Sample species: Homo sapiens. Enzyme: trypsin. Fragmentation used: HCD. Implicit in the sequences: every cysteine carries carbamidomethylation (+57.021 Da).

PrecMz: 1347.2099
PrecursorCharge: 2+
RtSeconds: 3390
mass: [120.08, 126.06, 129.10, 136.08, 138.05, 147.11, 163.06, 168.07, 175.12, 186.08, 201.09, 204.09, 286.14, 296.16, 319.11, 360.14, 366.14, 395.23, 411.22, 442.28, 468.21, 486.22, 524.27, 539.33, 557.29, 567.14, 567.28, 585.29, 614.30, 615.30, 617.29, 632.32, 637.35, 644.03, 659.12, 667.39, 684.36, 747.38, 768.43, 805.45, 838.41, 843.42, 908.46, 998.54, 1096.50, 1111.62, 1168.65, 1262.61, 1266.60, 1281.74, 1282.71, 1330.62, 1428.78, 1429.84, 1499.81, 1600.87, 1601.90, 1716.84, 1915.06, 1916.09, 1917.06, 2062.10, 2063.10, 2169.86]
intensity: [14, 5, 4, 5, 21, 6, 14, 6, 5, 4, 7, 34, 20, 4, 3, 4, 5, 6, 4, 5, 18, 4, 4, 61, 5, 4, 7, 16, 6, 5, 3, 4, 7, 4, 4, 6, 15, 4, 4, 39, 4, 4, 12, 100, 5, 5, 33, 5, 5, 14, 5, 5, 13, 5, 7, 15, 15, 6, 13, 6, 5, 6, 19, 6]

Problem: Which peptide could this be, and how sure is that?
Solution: GM(+15.99)NLTVFGGTVTAFLGIPYAQPPLGR (99%)

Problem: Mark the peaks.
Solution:
- 175.12: y1
- 442.28: y4
- 539.33: y5
- 667.39: y6
- 998.54: y9
- 1111.62: y10
- 1168.65: y11
- 1281.74: y12
- 1428.78: y13
- 1499.81: y14
- 1600.87: y15
- 1915.06: y19
- 2062.10: y20
- 319.11: b3
- 632.32: b6
- 614.30: b6-H2O
- 120.08: imm(F)
- 136.08: imm(Y)

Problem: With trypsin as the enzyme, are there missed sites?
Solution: Zero missed sites.

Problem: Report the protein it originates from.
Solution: Cholinesterase (BCHE, P06276), residues 43 to 68.

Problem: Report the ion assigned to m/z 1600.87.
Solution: m/z 1600.87 represents y15, namely the last 15 residues (TAFLGIPYAQPPLGR), charge 1+.

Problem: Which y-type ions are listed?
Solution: y1, y4, y5, y6, y9, y10, y11, y12, y13, y14, y15, y19 and y20.